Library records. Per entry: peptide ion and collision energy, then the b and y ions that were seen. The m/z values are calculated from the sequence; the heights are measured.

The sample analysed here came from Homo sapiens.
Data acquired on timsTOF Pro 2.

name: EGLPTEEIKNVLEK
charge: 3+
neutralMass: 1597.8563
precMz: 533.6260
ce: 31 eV
masses: [276.155,397.208,488.308,498.256,551.311,556.285,601.835,602.351,650.361,706.903,730.446,735.414,843.530,1101.615]
heights: [97,41,44,40,89,46,43,69,100,69,26,78,38,37]
ion: ["y2","b4","y4","b5","y9²⁺","b10²⁺","y10²⁺","y5","y11²⁺","y12²⁺","y6","y13²⁺","y7","y9"]

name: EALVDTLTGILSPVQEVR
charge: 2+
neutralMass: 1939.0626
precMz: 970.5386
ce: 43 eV
masses: [528.266,629.314,727.410,742.398,814.442,843.446,900.467,927.526,1013.551,1097.631,1198.679,1311.763,1412.811]
heights: [89,55,82,62,53,81,40,100,44,66,56,80,68]
ion: ["b5","b6","y6","b7","y7","b8","b9","y8","b10","y10","y11","y12","y13"]

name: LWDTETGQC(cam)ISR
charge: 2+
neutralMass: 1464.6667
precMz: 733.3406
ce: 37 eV
masses: [300.171,375.235,415.198,516.245,535.266,663.324,720.346,821.393,931.416,950.436,1051.484,1166.511]
heights: [70,55,47,37,74,41,59,100,43,39,88,36]
ion: ["b2","y3","b3","b4","y4","y5","y6","y7","b8","y8","y9","y10"]

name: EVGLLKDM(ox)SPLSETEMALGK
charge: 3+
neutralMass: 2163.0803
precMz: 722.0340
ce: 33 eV
masses: [388.255,495.252,600.321,749.386,755.430,826.897,878.429,883.439,965.461]
heights: [51,18,88,84,80,74,73,100,34]
ion: ["y4","b9²⁺","b11²⁺","y7","b7","y15²⁺","y8","y16²⁺","y9"]

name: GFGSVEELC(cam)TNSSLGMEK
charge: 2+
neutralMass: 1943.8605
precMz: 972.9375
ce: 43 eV
masses: [349.151,407.196,448.219,464.217,577.262,577.301,664.333,706.304,751.365,819.388,865.408,966.456,1126.487,1194.510,1239.571,1281.542,1368.613,1497.656,1596.724]
heights: [51,51,66,76,59,76,28,100,59,51,44,53,47,33,42,38,23,45,37]
ion: ["b4","y3","b5","y4","b6","y5","y6","b7","y7","b8","y8","y9","y10","b11","y11","b12","y12","y13","y14"]

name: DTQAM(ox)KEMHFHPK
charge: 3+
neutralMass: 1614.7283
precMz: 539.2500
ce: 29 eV
masses: [244.166,345.140,381.224,416.178,463.221,528.293,636.305,686.792,820.351,925.435]
heights: [48,45,29,34,77,25,100,48,32,41]
ion: ["y2","b3","y3","b4","y7²⁺","y4","y10²⁺","b11²⁺","b7","y7"]